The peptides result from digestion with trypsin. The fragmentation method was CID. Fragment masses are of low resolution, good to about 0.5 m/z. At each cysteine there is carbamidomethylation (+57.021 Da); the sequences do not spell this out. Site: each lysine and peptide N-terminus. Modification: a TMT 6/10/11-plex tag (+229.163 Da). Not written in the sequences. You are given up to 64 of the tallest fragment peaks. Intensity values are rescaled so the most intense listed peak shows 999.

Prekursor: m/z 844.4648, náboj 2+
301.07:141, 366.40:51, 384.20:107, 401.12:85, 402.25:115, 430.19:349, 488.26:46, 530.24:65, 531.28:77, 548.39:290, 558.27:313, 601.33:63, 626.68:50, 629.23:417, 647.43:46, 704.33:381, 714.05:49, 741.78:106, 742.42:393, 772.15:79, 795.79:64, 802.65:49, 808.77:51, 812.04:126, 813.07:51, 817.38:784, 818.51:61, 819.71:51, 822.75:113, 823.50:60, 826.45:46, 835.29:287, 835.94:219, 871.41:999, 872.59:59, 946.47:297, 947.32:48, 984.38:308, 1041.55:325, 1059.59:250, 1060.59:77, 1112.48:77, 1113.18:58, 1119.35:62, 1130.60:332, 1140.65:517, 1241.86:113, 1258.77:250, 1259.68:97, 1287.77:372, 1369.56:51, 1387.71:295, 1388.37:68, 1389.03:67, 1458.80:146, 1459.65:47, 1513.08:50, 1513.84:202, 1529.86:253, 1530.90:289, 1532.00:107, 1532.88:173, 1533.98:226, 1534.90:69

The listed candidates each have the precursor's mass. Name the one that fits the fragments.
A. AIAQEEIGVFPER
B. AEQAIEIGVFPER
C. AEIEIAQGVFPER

B (AEQAIEIGVFPER). b and y ions matched in the spectrum: 15 for A, 22 for B and 13 for C.

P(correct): 99%
Peak assignments: 301.07 [b1]; 384.20 [y3-NH3]; 401.12 [y3]; 402.25 [a2]; 430.19 [b2]; 531.28 [y4-NH3]; 548.39 [y4]; 558.27 [b3]; 601.33 [a4]; 629.23 [b4]; 647.43 [y5]; 704.33 [y6]; 742.42 [b5]; 817.38 [y7]; 818.51 [y7 13C]; 835.29 [precursor-H2O^2]; 871.41 [b6]; 872.59 [b6 13C]; 946.47 [y8]; 947.32 [y8 13C]; 1041.55 [b8]; 1059.59 [y9]; 1060.59 [y9 13C]; 1130.60 [y10]; 1140.65 [b9]; 1258.77 [y11]; 1259.68 [y11 13C]; 1287.77 [b10]; 1387.71 [y12]; 1513.84 [b12]